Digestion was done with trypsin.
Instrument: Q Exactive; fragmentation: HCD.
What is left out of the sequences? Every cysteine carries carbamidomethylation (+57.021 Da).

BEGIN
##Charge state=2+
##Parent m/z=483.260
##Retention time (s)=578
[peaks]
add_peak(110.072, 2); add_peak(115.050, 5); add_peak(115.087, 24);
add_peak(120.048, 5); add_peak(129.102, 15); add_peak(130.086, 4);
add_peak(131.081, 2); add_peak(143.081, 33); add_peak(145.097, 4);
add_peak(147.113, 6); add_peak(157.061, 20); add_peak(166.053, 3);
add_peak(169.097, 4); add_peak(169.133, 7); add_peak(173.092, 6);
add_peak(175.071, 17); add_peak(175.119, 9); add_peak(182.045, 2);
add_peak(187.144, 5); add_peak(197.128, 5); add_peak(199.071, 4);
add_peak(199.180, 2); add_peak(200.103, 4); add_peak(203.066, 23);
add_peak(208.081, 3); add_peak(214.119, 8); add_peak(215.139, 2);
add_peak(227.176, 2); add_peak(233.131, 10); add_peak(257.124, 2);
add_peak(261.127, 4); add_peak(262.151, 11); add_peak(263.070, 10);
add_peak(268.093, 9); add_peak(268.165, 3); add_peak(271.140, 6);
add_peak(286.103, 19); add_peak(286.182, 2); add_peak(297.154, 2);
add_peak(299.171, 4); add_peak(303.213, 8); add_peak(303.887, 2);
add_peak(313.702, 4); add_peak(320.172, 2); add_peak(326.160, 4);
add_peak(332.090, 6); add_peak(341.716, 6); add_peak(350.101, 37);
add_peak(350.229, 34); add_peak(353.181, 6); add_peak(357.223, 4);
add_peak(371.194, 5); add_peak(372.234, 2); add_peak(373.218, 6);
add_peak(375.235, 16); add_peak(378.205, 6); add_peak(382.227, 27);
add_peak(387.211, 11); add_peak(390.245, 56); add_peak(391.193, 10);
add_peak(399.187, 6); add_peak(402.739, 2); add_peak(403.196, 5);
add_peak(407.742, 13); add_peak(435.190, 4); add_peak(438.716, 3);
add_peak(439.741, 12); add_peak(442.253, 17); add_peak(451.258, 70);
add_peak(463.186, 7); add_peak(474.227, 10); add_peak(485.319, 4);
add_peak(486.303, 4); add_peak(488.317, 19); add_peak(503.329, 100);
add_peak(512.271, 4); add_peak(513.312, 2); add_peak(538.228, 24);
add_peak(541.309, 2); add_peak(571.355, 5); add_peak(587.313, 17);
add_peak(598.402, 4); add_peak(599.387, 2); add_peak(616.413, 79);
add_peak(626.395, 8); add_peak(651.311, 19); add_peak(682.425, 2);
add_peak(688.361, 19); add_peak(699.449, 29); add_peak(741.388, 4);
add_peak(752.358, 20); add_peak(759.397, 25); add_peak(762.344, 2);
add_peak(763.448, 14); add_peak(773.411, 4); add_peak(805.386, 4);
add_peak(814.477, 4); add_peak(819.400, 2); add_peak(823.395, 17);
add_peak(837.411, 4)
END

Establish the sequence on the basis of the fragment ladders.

Neutral precursor mass: 964.505 Da, from m/z 483.260 at charge 2+.

y series read C-terminus first; origin at water plus a proton (19.018):
y1 147.113: +128.095 = K
y2 303.213: +156.100 = R
y3 390.245: +87.032 = S
y4 503.329: +113.084 = L/I
y5 616.413: +113.084 = L/I
y6 763.448: +147.035 = M(+15.99)
What is left from the last y ion to MH+: 202.06 = a gap that may be A + M, or D + S (this step gives no order)

From the N-terminus, the b series, with one proton (1.007) as its origin:
b2 203.066: +202.059 = a gap that may be A + M, or D + S (this step gives no order)
b3 350.101: +147.035 = M(+15.99)
b4 463.186: +113.085 = L/I
b(n) 819.400: +356.214 = an open gap
The last b ion falls 128.10 short of MH+ minus water, which corresponds to K

Result: [202.059]M(ox)LLSRK, incomplete where a mass is shown. Any L could be I.

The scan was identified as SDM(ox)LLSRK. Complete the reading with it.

SD weighs 202.059, for the gap of 202.059.
Its calculated mass is 964.501 Da, and the precursor gives 964.505.

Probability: 0.99
What each peak is:
129.102: y1-H2O+
130.086: y1-NH3+
147.113: y1+
175.071: a2+
203.066: b2+
286.103: b3-CH4SO+
303.213: y2+
332.090: b3-H2O+
350.101: b3+
350.229: y6-CH4SO++
357.223: int(LSR)
372.234: y3-H2O+
373.218: y3-NH3+
382.227: y6++
390.245: y3+
399.187: b4-CH4SO+
407.742: y7-CH4SO++
435.190: a4+
439.741: y7++
451.258: p-CH4SO++
463.186: b4+
485.319: y4-H2O+
486.303: y4-NH3+
503.329: y4+
512.271: b5-CH4SO+
598.402: y5-H2O+
599.387: y5-NH3+
616.413: y5+
699.449: y6-CH4SO+
763.448: y6+
814.477: y7-CH4SO+
819.400: b7+